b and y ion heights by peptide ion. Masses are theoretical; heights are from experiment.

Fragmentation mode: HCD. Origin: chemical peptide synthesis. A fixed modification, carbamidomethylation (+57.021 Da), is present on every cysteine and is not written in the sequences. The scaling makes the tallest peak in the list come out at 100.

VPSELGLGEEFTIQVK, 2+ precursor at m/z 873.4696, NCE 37
147.113	69	y1
197.128	94	b2
246.181	77	y2
284.160	49	b3
374.240	90	y3
413.203	100	b4
487.324	74	y4
526.287	20	b5
582.319	2	y10^2+
583.309	21	b6
588.372	57	y5
667.372	2	y12^2+
696.393	16	b7
735.440	36	y6
753.414	7	b8
775.409	2	y14^2+
823.935	3	y15^2+
864.483	26	y7
882.457	13	b9
993.525	14	y8
1011.499	22	b10
1050.547	67	y9
1158.568	7	b11
1163.631	17	y10
1220.652	53	y11
1259.615	2	b12
1333.736	16	y12
1462.779	5	y13
1549.811	12	y14
1646.864	2	y15

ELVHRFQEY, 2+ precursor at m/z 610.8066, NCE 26
182.081	13	y1
243.134	53	b2
311.124	8	y2
342.202	8	b3
391.719	2	b6^2+
439.182	5	y3
440.209	56	y6^2+
455.748	28	b7^2+
479.261	12	b4
489.743	74	y7^2+
520.270	95	b8^2+
546.285	22	y8^2+
586.251	6	y4
635.362	15	b5
742.352	50	y5
782.431	12	b6
879.411	100	y6
910.489	20	b7
978.479	51	y7
1039.532	7	b8
1091.563	2	y8

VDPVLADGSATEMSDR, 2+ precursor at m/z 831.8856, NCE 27
175.119	7	y1
215.103	3	b2
290.146	2	y2
312.155	31	b3
377.178	4	y3
411.224	21	b4
508.218	6	y4
524.308	21	b5
595.345	15	b6
626.777	5	y12^2+
637.261	5	y5
676.312	1	y13^2+
710.372	3	b7
724.838	86	y14^2+
738.309	10	y6
767.393	1	b8
782.351	2	y15^2+
809.346	11	y7
854.425	1	b9
896.378	13	y8
953.399	49	y9
1068.426	70	y10
1139.463	100	y11
1252.547	83	y12
1351.616	9	y13
1448.669	8	y14

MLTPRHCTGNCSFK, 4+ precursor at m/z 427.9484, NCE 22
147.113	14	y1
245.132	12	b2
271.126	10	y4^2+
294.181	15	y2
333.162	9	b8^3+
352.169	6	b9^3+
368.700	4	b6^2+
381.213	30	y3
390.183	11	b10^3+
407.182	9	y7^2+
443.527	2	b11^3+
448.715	4	b7^2+
455.205	27	y11^3+
487.197	5	y8^2+
488.887	64	y12^3+
526.582	100	y13^3+
527.750	16	b9^2+
541.244	28	y4
584.771	36	b10^2+
655.287	11	y5
664.786	4	b11^2+
682.303	57	y11^2+
708.302	3	b12^2+
712.308	12	y6
732.827	6	y12^2+

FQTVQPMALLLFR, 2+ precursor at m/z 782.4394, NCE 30
175.119	7	y1
276.134	37	b2
322.187	2	y2
377.182	14	b3
476.250	5	b4
661.440	2	y5
960.570	100	y8
1088.629	49	y9
1187.697	15	y10
1288.745	30	y11